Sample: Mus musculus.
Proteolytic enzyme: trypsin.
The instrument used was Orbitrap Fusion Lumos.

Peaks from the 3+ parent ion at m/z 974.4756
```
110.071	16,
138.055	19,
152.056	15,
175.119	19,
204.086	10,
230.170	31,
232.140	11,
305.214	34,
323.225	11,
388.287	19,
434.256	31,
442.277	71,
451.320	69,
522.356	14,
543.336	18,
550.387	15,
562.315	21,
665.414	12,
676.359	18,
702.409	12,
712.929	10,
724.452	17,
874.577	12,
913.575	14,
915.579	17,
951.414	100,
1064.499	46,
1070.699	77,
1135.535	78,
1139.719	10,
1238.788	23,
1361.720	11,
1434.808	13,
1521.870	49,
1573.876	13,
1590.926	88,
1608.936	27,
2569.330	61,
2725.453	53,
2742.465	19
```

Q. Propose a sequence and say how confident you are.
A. (tmtpro)-EQNC(cam)DLAPS(ph)GEVS(ph)PVK(tmtpro)PLGR
Match confidence: 99%

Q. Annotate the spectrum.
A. 951.414 is b5, 1135.535 is b7, 1070.699 is y7, 442.277 is y4, 1064.499 is b6, 305.214 is intact tag, 434.256 is b1, 1238.788 is y9-98, 562.315 is b2, 175.119 is y1, 676.359 is b3, 874.577 is y5, 232.140 is y2, 712.929 is y11-98^2, 1139.719 is y8-98

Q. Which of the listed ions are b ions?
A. b1, b2, b3, b5, b6 and b7.

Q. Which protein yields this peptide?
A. Microprocessor complex subunit DGCR8 (Dgcr8, Q9EQM6), residues 365 to 384.